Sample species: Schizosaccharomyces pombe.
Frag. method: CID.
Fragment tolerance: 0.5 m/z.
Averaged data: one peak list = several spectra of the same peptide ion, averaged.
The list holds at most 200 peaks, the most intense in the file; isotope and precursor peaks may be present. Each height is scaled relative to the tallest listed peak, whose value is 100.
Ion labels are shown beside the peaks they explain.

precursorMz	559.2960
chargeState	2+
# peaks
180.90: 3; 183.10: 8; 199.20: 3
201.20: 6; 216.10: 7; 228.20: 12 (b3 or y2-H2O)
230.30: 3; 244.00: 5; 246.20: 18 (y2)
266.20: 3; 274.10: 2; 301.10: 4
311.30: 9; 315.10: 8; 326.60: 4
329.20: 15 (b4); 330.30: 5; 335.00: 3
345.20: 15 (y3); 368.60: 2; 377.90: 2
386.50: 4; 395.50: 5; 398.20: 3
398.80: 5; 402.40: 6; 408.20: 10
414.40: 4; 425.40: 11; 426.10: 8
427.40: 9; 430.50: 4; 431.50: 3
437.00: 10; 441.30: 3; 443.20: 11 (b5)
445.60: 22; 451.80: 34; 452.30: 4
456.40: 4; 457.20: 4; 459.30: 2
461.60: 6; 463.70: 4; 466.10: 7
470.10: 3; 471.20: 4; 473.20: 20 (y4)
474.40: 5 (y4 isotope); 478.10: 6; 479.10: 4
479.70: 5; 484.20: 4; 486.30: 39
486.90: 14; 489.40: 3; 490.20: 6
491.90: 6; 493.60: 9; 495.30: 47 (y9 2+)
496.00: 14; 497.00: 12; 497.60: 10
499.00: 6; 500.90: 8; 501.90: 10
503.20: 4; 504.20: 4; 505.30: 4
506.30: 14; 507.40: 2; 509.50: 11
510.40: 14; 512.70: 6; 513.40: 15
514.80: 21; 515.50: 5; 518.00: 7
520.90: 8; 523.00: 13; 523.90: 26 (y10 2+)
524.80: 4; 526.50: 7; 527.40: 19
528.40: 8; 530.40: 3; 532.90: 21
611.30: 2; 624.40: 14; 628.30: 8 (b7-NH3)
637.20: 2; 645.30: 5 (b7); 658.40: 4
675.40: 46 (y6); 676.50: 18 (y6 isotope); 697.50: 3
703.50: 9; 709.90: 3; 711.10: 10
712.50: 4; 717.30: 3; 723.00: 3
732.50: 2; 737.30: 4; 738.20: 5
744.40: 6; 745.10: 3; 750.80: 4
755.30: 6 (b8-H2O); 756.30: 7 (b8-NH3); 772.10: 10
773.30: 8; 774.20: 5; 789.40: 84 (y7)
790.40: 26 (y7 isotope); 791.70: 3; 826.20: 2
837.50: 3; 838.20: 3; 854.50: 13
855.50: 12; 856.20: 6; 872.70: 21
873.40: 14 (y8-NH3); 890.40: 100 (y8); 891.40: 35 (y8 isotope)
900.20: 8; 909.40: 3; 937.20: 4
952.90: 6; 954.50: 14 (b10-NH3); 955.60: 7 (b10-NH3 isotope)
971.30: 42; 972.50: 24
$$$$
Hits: {"AGVTNDSQVVK": "firm"}
Mods: none; Chemical formula: C46H80N14O18; Share of listed intensity explained: 39%; Cleavages seen: 8 of 10; Protein: D-serine dehydratase (SPAC1039.06, Q9US35); Organism: Schizosaccharomyces pombe